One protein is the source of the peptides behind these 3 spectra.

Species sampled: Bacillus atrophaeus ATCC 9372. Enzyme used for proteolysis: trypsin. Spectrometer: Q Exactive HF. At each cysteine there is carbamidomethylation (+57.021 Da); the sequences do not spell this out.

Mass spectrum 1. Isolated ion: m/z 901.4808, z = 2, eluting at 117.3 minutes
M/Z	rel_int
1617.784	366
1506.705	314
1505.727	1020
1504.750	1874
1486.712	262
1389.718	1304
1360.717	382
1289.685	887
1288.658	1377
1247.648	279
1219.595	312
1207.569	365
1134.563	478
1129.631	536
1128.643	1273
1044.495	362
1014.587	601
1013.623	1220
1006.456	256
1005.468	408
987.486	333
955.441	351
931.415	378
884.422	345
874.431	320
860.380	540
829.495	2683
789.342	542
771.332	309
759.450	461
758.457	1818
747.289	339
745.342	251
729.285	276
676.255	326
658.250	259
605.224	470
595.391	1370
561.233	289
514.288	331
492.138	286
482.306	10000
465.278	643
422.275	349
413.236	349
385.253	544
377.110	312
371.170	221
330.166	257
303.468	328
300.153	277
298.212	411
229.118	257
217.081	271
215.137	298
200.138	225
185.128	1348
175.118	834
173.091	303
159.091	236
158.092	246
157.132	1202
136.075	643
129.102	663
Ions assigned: y1 (175.118) | y3 (385.253) | y4 (482.306) | y5 (595.391) | y6 (758.457) | y7 (829.495) | y9 (1013.623) | y10 (1128.643) | y11 (1288.658) | y12 (1389.718) | y13 (1504.750) | b2 (185.128) | b3 (298.212) | b4 (413.236) | b5 (514.288) | b7 (789.342) | b10 (1044.495) | b11 (1207.569) | y1-NH3 (158.092) | y4-NH3 (465.278) | y13-H2O (1486.712) | b7-H2O (771.332) | b8-H2O (884.422) | b9-H2O (955.441) | a2 (157.132) | int(DT) (217.081) | int(ID) (229.118) | int(DLA) (300.153) | int(IDT) (330.166) | int(DTC) (377.110) | int(DTCD) (492.138) | Imm-Y (136.075)
Candidate: ALIDTCDLAAYIPPLR [99%]

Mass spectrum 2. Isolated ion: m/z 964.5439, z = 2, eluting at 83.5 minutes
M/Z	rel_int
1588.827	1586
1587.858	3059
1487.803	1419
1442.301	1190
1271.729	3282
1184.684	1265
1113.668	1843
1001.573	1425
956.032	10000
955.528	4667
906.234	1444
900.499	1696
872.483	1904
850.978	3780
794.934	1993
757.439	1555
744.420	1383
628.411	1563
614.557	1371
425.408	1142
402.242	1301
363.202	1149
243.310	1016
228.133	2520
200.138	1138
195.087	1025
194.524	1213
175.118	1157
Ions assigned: y1 (175.118) | y3 (402.242) | y5 (628.411) | y7 (872.483) | y9 (1113.668) | y10 (1184.684) | y11 (1271.729) | y14 (1587.858) | y15++ (850.978) | y16++ (900.499) | b2 (228.133) | a2 (200.138) | precursor-H2O++ (955.528) | precursor-NH3++ (956.032)
Candidate: QVLTSQSALKDELLINR [99%]

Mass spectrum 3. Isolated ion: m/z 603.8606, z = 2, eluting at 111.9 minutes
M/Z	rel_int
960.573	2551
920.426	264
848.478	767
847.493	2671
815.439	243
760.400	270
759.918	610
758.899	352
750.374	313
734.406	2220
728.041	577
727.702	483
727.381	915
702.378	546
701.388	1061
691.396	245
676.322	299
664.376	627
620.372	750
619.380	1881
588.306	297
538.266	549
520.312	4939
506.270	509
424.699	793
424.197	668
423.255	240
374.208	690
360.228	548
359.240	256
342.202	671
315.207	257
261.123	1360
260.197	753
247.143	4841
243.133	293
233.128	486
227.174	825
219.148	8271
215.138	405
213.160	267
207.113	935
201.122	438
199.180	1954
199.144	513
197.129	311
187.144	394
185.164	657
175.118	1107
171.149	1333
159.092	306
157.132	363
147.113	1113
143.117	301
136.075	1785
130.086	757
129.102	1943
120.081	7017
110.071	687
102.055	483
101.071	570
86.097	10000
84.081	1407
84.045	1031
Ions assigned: y1 (147.113) | y2 (260.197) | y3 (423.255) | y4 (520.312) | y5 (619.380) | y6 (734.406) | y7 (847.493) | y8 (960.573) | b2 (247.143) | b3 (360.228) | y1-H2O (129.102) | y1-NH3 (130.086) | a2 (219.148) | int(VI-CO) (185.164) | int(VP) (197.129) | int(II-CO) (199.180) | int(VI) (213.160) | int(II) (227.174) | int(PY-CO) (233.128) | int(PY) (261.123) | int(IID) (342.202) | int(PYI) (374.208) | Imm-K-NH3 (84.081) | Imm-L/I (86.097) | Imm-F (120.081) | Imm-Y (136.075)
Candidate: FVIIDVPYIK [99%]

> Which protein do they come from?
Nitric-oxide reductase (BATR1942_08365, A0ABM5LXN6).

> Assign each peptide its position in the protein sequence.
FVIIDVPYIK (196-205), QVLTSQSALKDELLINR (211-227), ALIDTCDLAAYIPPLR (253-268).

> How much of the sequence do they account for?
15% (43 of 296 residues).